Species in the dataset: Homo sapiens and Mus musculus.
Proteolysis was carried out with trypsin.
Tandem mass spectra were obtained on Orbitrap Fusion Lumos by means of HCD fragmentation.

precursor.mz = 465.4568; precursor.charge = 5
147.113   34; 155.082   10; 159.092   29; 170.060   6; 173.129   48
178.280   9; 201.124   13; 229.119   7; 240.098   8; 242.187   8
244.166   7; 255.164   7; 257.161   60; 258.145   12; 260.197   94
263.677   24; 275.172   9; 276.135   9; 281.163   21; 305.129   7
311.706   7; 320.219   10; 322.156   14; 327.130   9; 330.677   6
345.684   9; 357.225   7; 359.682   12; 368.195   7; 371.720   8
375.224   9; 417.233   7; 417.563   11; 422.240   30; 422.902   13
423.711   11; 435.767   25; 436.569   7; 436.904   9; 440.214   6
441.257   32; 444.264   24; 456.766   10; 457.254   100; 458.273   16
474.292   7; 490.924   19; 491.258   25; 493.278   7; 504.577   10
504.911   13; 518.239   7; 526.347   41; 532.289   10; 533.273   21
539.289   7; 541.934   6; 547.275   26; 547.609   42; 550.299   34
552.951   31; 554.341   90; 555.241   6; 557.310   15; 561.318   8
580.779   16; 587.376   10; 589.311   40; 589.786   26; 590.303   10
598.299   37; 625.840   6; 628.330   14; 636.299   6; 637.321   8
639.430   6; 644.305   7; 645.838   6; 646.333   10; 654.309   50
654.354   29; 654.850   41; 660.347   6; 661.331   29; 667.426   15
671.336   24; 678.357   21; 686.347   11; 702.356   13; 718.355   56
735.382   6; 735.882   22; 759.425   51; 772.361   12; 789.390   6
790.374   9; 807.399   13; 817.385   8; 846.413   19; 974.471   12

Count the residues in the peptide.
19 residues in total.

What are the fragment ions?
y1 = 147.113, y7++ = 435.767, y8++ = 493.278, y9++ = 557.310, y10++ = 625.840, y10+++ = 417.563, y11++ = 654.354, y11+++ = 436.569, y12++ = 735.882, y12+++ = 490.924, y13+++ = 552.951, b4 = 441.257, b5 = 554.341, b6 = 667.426, y11-NH3++ = 645.838, a5 = 526.347, a6 = 639.430, immonium W = 159.092, y11+++ M+1 = 436.904, y12+++ M+1 = 491.258, y11++ M+1 = 654.850

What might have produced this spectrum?
IRGNLLWYGHQDSPQVRRK (99%)